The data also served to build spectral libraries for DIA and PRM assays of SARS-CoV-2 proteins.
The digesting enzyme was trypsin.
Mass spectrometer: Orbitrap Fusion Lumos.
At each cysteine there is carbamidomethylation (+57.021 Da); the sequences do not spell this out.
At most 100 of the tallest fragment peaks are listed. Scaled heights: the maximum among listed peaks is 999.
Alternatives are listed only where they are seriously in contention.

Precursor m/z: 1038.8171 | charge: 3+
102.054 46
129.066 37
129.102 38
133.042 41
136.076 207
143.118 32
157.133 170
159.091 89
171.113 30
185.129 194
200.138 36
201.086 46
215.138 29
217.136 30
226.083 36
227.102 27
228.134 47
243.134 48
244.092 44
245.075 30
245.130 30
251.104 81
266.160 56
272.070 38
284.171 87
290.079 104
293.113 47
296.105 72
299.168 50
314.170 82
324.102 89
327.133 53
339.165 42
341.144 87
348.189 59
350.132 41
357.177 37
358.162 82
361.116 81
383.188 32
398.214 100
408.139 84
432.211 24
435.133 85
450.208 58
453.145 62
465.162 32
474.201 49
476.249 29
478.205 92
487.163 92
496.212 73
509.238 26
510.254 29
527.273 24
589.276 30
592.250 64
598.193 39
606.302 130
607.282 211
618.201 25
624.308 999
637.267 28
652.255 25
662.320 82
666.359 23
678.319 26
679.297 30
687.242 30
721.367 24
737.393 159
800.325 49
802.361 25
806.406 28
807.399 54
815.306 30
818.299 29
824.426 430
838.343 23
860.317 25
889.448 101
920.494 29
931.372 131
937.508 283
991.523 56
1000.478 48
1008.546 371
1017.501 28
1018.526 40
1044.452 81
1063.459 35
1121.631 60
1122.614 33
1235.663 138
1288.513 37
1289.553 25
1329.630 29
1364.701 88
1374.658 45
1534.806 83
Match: LAECYYMLEDYEGLENLAISLPENHK (confidence 99%)
Elemental formula: C138H208N32O46S2; Intensity explained: 81%; Bond coverage: 19 of 25; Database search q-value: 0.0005; Observed mass: 3113.429 Da
Labelled peaks: 284.171 [y(2)], 398.214 [y(3)], 624.308 [y(5)], 737.393 [y(6)], 824.426 [y(7)], 937.508 [y(8)], 1008.546 [y(9)], 1121.631 [y(10)], 1235.663 [y(11)], 1364.701 [y(12)], 1534.806 [y(14)], 185.129 [b(2)], 314.170 [b(3)], 474.201 [b(4)], 637.267 [b(5)], 800.325 [b(6)], 931.372 [b(7)], 1044.452 [b(8)], 1288.513 [b(10)], 129.102 [y(1)-H2O], 266.160 [y(2)-H2O], 509.238 [y(4)-H2O], 606.302 [y(5)-H2O], 607.282 [y(5)-NH3], 806.406 [y(7)-H2O], 807.399 [y(7)-NH3], 991.523 [y(9)-NH3], 157.133 [a(2)], 143.118 [internal GL-CO], 171.113 [internal GL], 200.138 [internal NL-CO], 201.086 [internal AE], 215.138 [internal LE-CO], 217.136 [internal ML-CO], 226.083 [internal EN-H2O], 227.102 [internal PE], 228.134 [internal NL], 243.134 [internal LE], 244.092 [internal EN], 245.075 [internal ED], 245.130 [internal ML], 272.070 [internal EC-H2O], 290.079 [internal EC], 293.113 [internal YE], 296.105 [internal CY-CO], 299.168 [internal NLA], 324.102 [internal CY], 327.133 [internal YY], 339.165 [internal LEN-H2O], 341.144 [internal PEN], 350.132 [internal YEG], 357.177 [internal LEN], 358.162 [internal LED], 361.116 [internal AEC], 408.139 [internal EDY], 435.133 [internal ECY-H2O], 453.145 [internal ECY], 465.162 [internal DYEG], 478.205 [internal PENH], 487.163 [internal CYY], 618.201 [internal CYYM], 102.054 [E immonium], 133.042 [C(cam) immonium], 136.076 [Y immonium]